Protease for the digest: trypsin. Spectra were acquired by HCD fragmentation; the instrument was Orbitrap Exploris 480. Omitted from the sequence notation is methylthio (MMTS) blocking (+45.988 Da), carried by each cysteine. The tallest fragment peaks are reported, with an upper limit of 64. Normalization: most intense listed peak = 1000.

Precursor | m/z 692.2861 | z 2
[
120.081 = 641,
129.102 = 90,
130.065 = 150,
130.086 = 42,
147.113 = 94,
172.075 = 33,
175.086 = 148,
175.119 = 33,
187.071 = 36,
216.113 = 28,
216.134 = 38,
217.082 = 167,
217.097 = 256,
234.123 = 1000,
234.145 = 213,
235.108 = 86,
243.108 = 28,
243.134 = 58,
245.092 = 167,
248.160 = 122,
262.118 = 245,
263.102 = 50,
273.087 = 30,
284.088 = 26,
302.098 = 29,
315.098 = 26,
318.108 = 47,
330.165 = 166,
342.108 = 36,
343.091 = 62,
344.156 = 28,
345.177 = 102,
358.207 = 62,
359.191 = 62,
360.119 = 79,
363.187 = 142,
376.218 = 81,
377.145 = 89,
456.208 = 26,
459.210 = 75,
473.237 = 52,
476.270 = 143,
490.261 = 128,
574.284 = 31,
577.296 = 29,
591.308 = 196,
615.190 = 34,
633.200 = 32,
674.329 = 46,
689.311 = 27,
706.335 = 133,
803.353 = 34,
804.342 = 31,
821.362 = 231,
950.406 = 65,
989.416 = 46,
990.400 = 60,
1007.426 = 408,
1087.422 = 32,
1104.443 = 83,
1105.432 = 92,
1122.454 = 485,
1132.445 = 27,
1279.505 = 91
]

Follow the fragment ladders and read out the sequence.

Precursor m/z 692.2861 at 2+ works out to 1382.558 Da neutral mass.

y series, C-terminal residue first, counted from water plus a proton (19.018):
y1 147.113: +128.095 = K
y2 248.160: +101.047 = T
y3 376.218: +128.058 = Q
y4 490.261: +114.043 = N
y5 591.308: +101.047 = T
y6 706.335: +115.027 = D
y7 821.362: +115.027 = D
y8 950.406: +129.044 = E
y9 1007.426: +57.020 = G
y10 1122.454: +115.028 = D
Subtract the last y ion from the whole peptide (MH+): 261.11 = perhaps F + N (order unknown)

Reading from the N-terminal end, the b series starts at a proton (1.007):
b2 262.118: +261.111 = perhaps F + N (order unknown)
b3 377.145: +115.027 = D

Putting the steps together: [gap 261.111]DGEDDTNQTK. This is not a full sequence.

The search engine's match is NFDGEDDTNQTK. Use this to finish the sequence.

261.111: NF, 261.111 by calculation
Its calculated mass is 1382.559 Da, and the precursor gives 1382.558.

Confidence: very high
Peak annotations: 147.113 y1 +K, 248.160 y2 +T, 376.218 y3 +Q, 490.261 y4 +N, 591.308 y5 +T, 706.335 y6 +D, 821.362 y7 +D, 950.406 y8 +E, 1007.426 y9 +G, 1122.454 y10 +D, 262.118 b2 +NF, 377.145 b3 +D, 129.102 y1-H2O, 130.086 y1-NH3, 358.207 y3-H2O, 359.191 y3-NH3, 473.237 y4-NH3, 574.284 y5-NH3, 689.311 y6-NH3, 803.353 y7-H2O, 804.342 y7-NH3, 989.416 y9-H2O, 990.400 y9-NH3, 1104.443 y10-H2O, 1105.432 y10-NH3, 245.092 b2-NH3, 360.119 b3-NH3, 234.123 a2, 187.071 int GE, 217.082 int DT, 235.108 int FD-CO, 243.108 int NQ, 263.102 int FD, 284.088 int DGE-H2O, 302.098 int DGE, 344.156 int TNQ, 120.081 immonium F